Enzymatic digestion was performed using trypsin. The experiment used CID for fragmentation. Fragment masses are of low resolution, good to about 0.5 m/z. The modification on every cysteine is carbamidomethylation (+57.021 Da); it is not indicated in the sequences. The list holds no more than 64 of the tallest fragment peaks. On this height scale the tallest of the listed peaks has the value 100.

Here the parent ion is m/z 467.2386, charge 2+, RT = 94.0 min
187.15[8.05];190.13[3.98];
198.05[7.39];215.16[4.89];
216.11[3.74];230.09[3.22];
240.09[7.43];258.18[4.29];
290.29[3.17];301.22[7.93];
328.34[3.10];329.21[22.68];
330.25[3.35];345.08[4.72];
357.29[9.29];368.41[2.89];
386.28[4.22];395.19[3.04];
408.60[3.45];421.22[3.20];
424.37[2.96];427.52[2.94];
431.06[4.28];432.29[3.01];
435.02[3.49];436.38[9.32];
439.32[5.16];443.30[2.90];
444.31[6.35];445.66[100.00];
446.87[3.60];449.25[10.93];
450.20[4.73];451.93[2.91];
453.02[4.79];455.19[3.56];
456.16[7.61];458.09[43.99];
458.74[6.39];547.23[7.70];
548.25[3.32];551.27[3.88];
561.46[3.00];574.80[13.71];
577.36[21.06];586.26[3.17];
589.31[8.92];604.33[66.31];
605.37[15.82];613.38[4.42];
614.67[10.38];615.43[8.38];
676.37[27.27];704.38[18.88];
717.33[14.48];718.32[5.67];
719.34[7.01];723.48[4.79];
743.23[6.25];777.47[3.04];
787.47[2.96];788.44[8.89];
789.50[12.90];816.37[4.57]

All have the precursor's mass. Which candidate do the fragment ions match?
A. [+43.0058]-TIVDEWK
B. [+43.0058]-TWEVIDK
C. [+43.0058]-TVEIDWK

A ([+43.0058]-TIVDEWK). b and y ions matched to peaks: 7 for A, 3 for B and 4 for C.

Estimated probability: 85%
Peak assignments: 258.18 b2 | 329.21 a3 | 357.29 b3 | 458.09 p-18^2 | 577.36 y4 | 676.37 y5 | 787.47 b6 | 789.50 y6